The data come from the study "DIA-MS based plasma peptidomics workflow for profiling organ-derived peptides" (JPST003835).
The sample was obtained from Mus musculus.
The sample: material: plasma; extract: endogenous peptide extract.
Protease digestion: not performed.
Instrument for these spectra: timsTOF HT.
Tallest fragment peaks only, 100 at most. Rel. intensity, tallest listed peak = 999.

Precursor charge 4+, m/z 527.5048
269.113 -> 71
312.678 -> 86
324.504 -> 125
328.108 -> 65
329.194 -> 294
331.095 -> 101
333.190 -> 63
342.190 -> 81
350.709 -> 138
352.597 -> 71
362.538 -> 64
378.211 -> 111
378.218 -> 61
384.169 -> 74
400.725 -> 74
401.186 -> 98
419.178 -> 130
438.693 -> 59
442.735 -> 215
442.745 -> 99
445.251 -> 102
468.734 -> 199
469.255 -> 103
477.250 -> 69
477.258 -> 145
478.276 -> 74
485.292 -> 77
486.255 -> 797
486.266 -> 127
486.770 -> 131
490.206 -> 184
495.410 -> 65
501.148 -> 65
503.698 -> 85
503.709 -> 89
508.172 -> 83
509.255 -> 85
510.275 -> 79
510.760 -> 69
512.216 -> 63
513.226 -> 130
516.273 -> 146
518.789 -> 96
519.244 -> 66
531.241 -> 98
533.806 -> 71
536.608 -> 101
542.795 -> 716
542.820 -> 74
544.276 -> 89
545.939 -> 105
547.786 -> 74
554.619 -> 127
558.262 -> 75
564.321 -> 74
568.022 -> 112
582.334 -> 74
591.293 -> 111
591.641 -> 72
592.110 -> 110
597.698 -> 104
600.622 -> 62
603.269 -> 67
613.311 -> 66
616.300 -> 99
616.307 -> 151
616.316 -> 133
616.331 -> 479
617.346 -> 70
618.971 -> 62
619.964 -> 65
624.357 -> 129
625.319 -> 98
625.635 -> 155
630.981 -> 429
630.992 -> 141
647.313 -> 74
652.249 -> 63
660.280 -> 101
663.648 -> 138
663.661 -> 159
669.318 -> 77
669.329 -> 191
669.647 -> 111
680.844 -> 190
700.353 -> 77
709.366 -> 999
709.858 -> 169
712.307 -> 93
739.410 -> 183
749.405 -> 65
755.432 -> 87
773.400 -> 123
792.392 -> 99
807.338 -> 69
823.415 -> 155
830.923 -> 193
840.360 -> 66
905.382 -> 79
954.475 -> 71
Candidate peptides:
* TDTEDKGEFLSEGGGVRGPR (prob. 99%)
Mods: none
Formula: C87H139N27O34
Error: -3.6 ppm
Taxon: Mus musculus
Precursor neutral mass: 2105.990 Da
Fragment ions: y6-17^2+ 312.678, y10^3+ 324.504, y3 329.194, y8^2+ 378.218, y9^2+ 442.735, y10-18^2+ 477.250, y4 485.292, y10^2+ 486.255, b9-17^2+ 503.709, b9^2+ 512.216, y11^2+ 542.795, b11-18^2+ 603.269, y12^2+ 616.331, y6-17 624.357, y18^3+ 630.981, y19^3+ 669.329, y13^2+ 680.844, y14-18^2+ 700.353, y14^2+ 709.366, y8 755.432, y15^2+ 773.400, y16^2+ 830.923, y10-17 954.475